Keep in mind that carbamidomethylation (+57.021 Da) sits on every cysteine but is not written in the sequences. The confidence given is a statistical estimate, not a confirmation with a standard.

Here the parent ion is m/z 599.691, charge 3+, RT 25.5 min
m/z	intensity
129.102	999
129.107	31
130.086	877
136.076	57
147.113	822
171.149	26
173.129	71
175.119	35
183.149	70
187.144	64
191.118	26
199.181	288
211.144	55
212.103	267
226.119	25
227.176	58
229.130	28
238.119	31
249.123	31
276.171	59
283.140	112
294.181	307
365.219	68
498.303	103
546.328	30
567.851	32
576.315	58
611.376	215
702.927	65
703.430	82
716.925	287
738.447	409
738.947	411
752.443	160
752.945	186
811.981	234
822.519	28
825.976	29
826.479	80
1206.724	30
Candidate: LIDRPIRPLFPNAFK
Match probability: 0.90
Other contenders: nothing close
PTMs: none
Bonds covered: 6 of 14
Source protein: Polyribonucleotide nucleotidyltransferase (pnp, A0ABR9Z6Z0)
Position in protein: 95-109
Assigned peaks: y1-H2O at 129.102, y1-NH3 at 130.086, y1 at 147.113, y2 at 294.181, a2 at 199.181, b12²⁺ at 716.925, int. PN at 212.103, b10²⁺ at 611.376, b13²⁺ isotope at 752.945, b13²⁺ at 752.443, int. PNA at 283.140, b4 at 498.303, int. PI-CO at 183.149, y3 at 365.219, y2-H2O at 276.171, y5 at 576.315, b2 at 227.176, int. PI at 211.144, b14²⁺ at 825.976

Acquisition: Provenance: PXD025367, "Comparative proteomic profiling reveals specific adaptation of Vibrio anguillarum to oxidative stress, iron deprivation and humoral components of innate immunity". This one is from Vibrio anguillarum. The protein sample was treated with trypsin for digestion. The instrument in this experiment was Q Exactive; ions were fragmented by HCD.